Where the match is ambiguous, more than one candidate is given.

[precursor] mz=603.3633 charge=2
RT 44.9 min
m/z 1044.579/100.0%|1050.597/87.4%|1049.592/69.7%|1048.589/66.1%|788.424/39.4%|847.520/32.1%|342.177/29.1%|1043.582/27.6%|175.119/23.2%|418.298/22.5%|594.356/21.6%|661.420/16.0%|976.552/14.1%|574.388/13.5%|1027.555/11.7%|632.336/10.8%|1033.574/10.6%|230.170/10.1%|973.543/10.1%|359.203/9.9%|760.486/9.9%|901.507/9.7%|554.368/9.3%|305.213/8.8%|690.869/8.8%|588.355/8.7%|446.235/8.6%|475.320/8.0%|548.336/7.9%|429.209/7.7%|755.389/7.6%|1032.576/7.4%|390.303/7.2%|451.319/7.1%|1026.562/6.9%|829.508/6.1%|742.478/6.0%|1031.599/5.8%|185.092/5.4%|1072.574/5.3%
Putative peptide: [+304.2071]-LGVSVSPSR
Estimated probability: 99%
PTMs: a TMTpro tag on the N-terminus
Molecular formula: C46[13C]7H93N13[15N]2O16
Bond coverage: 7 of 8
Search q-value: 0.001
Protein match: Zinc finger CCCH domain-containing protein 18 (ZC3H18, Q86VM9)
Residues: 529-537
Organism: Homo sapiens
Residues whose order the peaks leave open: P7-S8
Fragment annotation:
m/z 1044.579/100.0% = unassigned|1050.597/87.4% = unassigned|1049.592/69.7% = unassigned|1048.589/66.1% = unassigned|788.424/39.4% = y_8|847.520/32.1% = b_6|342.177/29.1% = y_3-NH3|1043.582/27.6% = unassigned|175.119/23.2% = y_1|418.298/22.5% = b_1|594.356/21.6% = p-H2O 2+|661.420/16.0% = b_4|976.552/14.1% = unassigned|574.388/13.5% = b_3|1027.555/11.7% = unassigned|632.336/10.8% = y_6|1033.574/10.6% = unassigned|230.170/10.1% = unassigned|973.543/10.1% = unassigned|359.203/9.9% = y_3|760.486/9.9% = b_5|901.507/9.7% = unassigned|554.368/9.3% = unassigned|305.213/8.8% = tag ion|690.869/8.8% = unassigned|588.355/8.7% = unassigned|446.235/8.6% = y_4|475.320/8.0% = b_2|548.336/7.9% = unassigned|429.209/7.7% = y_4-NH3|755.389/7.6% = unassigned|1032.576/7.4% = unassigned|390.303/7.2% = a_1|451.319/7.1% = unassigned|1026.562/6.9% = unassigned|829.508/6.1% = b_6-H2O|742.478/6.0% = b_5-H2O|1031.599/5.8% = b_8|185.092/5.4% = unassigned|1072.574/5.3% = unassigned

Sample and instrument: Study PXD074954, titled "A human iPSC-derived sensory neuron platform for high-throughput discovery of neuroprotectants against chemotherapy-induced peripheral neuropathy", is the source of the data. Sample organism: Homo sapiens. Experimental condition: run type: fraction series; extract: Fe-NTA phosphopeptide enrichment; fraction: 24. The peptides result from digestion with trypsin. Note that the data were acquired on Orbitrap Ascend with HCD fragmentation.